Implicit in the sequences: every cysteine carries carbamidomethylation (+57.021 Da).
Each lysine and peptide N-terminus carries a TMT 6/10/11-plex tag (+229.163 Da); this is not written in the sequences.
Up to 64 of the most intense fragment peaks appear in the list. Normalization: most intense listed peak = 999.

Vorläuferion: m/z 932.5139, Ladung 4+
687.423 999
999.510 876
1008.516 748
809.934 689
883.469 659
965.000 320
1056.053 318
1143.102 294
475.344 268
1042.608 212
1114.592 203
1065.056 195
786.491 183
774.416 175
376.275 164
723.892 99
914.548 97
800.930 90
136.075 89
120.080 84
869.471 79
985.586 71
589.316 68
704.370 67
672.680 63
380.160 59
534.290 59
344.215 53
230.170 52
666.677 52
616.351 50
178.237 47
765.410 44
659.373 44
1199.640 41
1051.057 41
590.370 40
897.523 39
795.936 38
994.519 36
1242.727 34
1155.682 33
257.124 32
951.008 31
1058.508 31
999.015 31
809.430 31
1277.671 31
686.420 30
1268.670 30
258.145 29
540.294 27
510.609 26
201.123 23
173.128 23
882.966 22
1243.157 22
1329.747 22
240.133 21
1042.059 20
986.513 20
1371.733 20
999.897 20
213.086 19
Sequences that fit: {"ASLDRPFTSLETAFYSIVGLSSLGAQVPDVK": "99%"}
Modified residues: only the fixed ones | Precursor mass error: -0.6 ppm | Explained intensity: 89% | Organism: Felis catus | Residues whose order the peaks leave open: A1-D4, R5-L10
Peak identities: 376.275 y1+ | 475.344 y2+ | 590.370 y3+ | 687.423 y4+ | 344.215 y4++ | 786.491 y5+ | 914.548 y6+ | 985.586 y7+ | 1042.608 y8+ | 1155.682 y9+ | 1242.727 y10+ | 1329.747 y11+ | 616.351 b4+ | 659.373 b10++ | 723.892 b11++ | 774.416 b12++ | 809.934 b13++ | 883.469 b14++ | 965.000 b15++ | 1008.516 b16++ | 1065.056 b17++ | 1114.592 b18++ | 1143.102 b19++ | 1199.640 b20++ | 1243.157 b21++ | 1371.733 b24++ | 897.523 y6-NH3+ | 765.410 b12-H2O++ | 800.930 b13-H2O++ | 999.510 b16-H2O++ | 1056.053 b17-H2O++ | 1277.671 b22-H2O++ | 173.128 SL-CO internal | 201.123 SL internal | 213.086 PD internal | 240.133 GLS-H2O internal | 257.124 GAQ internal | 258.145 GLS internal | 120.080 Imm-F | 136.075 Imm-Y | 230.170 whole tag

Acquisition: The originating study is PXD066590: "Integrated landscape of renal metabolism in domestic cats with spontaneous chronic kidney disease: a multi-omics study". Sample origin: Felis catus. Sample details: material: kidney medulla. Cleaved with trypsin. Data acquired on Orbitrap Fusion Lumos.